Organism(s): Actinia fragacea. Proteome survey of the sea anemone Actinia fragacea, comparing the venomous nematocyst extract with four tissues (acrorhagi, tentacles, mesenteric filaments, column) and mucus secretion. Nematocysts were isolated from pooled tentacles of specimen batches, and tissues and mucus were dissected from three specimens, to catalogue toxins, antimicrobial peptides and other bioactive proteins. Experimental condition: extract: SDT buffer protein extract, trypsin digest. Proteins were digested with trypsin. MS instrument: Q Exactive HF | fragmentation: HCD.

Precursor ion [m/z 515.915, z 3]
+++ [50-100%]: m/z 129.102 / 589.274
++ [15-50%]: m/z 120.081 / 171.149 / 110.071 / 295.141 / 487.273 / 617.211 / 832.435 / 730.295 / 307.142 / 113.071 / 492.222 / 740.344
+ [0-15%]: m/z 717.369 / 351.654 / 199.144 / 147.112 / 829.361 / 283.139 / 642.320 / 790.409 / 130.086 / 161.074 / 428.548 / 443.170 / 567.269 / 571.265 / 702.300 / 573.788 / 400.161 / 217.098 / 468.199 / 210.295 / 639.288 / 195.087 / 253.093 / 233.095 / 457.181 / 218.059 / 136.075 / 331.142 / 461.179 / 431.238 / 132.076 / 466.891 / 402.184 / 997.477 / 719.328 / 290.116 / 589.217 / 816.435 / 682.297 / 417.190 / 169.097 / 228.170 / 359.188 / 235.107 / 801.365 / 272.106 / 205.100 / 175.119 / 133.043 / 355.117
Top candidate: FDHGC[Carbamidomethyl]IVKPGQC[Carbamidomethyl]K - confident
Mods: carbamidomethylation on C5 and carbamidomethylation on C12
Formula: C66H104N20O19S2
Monoisotopic mass: 1544.7228 Da
Bond coverage: 11 of 12
Measured neutral mass: 1544.723 Da
Residues whose order the peaks leave open: G10-Q11
Annotation:
ion	m/z
y1-H2O	129.10
y5	589.27
F immonium	120.08
H immonium	110.07
y5^2+	295.14
b5	617.21
b6	730.30
y2	307.14
y4	492.22
y6	717.37
y1	147.11
b7	829.36
internal-PGQ	283.14
y11^2+	642.32
y1-NH3	130.09
y11^3+	428.55
internal-PGQC[Carbamidomethyl]	443.17
a6	702.30
y10^2+	573.79
b3	400.16
internal-HGC[Carbamidomethyl]I	468.20
internal-HG	195.09
internal-DH	253.09
b4	457.18
internal-GC[Carbamidomethyl]	218.06
internal-GC[Carbamidomethyl]I	331.14
y12^3+	466.89
y2-NH3	290.12
a5	589.22
y7	816.44
y3-H2O	417.19
internal-VK	228.17
y6^2+	359.19
a2	235.11
a7	801.37
C(cam) immonium	133.04
internal-HGC[Carbamidomethyl]	355.12